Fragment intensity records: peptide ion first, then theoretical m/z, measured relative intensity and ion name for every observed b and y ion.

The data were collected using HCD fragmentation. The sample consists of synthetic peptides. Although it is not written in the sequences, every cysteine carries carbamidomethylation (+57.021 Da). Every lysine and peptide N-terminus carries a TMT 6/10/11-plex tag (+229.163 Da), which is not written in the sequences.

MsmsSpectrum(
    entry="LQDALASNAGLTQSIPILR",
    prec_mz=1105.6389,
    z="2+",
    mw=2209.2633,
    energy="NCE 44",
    Mz=[175.119,288.203,343.254,471.313,498.340,586.340,611.424,657.377,698.456,770.461,826.515,841.498,928.530,1042.573,1097.668,1113.610,1168.705,1170.632,1282.748,1283.716,1369.780,1440.817,1553.901,1624.938],
    int=[3601,700,3601,2100,3201,10000,700,4099,600,2700,200,1600,600,1000,500,400,500,700,400,400,600,600,300,800],
    label=["y1","y2","b1","b2","y4","b3","y5","b4","y6","b5","y7","b6","b7","b8","y10","b9","y11","b10","y12","b11","y13","y14","y15","y16"]
)

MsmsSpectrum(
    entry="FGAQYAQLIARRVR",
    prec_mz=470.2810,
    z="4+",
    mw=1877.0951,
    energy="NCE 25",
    Mz=[175.119,329.217,337.889,361.568,377.239,385.759,415.923,434.260,442.301,458.609,482.288,505.297,506.330,535.646,541.849,568.668,623.381,633.356,687.410,751.439,796.419,867.456],
    int=[400,200,600,1700,300,1000,2700,2900,2400,1200,200,6499,7700,200,10000,300,9399,5000,700,100,800,200],
    label=["y1","y5++","y8+++","y9+++","b1","y6++","y10+++","b2","y7++","y11+++","y12+++","b3","y8++","b12+++","y9++","b13+++","y10++","b4","y11++","y13++","b5","b6"]
)

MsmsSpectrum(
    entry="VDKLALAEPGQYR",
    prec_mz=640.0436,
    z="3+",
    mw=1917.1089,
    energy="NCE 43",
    Mz=[175.119,310.661,329.239,338.182,401.265,444.266,457.807,466.241,493.326,523.262,549.868,585.387,620.315,649.908,698.434,726.945,737.933,749.358,795.446,801.523,820.395,914.608,933.479,985.645,1004.516,1098.729,1117.600,1169.766,1298.808,1589.885],
    int=[4299,200,1500,700,2400,4199,3701,300,6899,600,4600,3000,10000,2800,400,300,1100,600,400,400,1300,400,1200,500,1400,200,800,200,200,200],
    label=["y1","y5++","b1","y2","b3++","b2","b4++","y3","b5++","y4","b6++","b7++","y5","b8++","b9++","b10++","y11++","y6","y12++","b3","y7","b4","y8","b5","y9","b6","y10","b7","b8","y12"]
)